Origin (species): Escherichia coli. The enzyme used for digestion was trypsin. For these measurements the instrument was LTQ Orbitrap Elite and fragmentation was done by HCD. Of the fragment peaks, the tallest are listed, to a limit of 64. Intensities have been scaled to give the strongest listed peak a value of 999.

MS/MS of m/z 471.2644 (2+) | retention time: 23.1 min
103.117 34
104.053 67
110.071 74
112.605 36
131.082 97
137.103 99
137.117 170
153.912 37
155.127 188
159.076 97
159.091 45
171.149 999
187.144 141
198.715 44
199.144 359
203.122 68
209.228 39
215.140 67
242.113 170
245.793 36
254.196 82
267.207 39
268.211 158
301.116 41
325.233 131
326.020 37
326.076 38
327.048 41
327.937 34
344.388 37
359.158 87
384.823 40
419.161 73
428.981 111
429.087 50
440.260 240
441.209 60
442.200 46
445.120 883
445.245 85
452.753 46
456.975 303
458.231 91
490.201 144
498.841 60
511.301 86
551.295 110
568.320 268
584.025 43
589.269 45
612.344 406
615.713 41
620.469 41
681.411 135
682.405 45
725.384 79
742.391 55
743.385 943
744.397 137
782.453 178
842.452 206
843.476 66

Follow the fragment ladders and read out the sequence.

The precursor m/z of 471.2644 at charge 2+ translates to a neutral mass of 940.514 Da.

y ladder, read from the C-terminal end, beginning with water plus a proton (19.018):
y1 155.127: +136.109 = K(+8.01)
y2 254.196: +99.069 = V
y3 325.233: +71.037 = A
y4 440.260: +115.027 = D
y5 511.301: +71.041 = A
y6 612.344: +101.043 = T
y7 743.385: +131.041 = M
y8 842.452: +99.067 = V
Difference between MH+ and the last y ion: 99.07 = V

Match: VVMTADAVK[+8.0142], calculated mass 940.514 Da.

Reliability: 0.99
Identified fragments: y1+ 155.127, y2+ 254.196, y3+ 325.233, y4+ 440.260, y5+ 511.301, y6+ 612.344, y7+ 743.385, y8+ 842.452, b2+ 199.144, y1-H2O+ 137.117, a2+ 171.149, int(TADA) 359.158, int(MTAD) 419.161, M immonium 104.053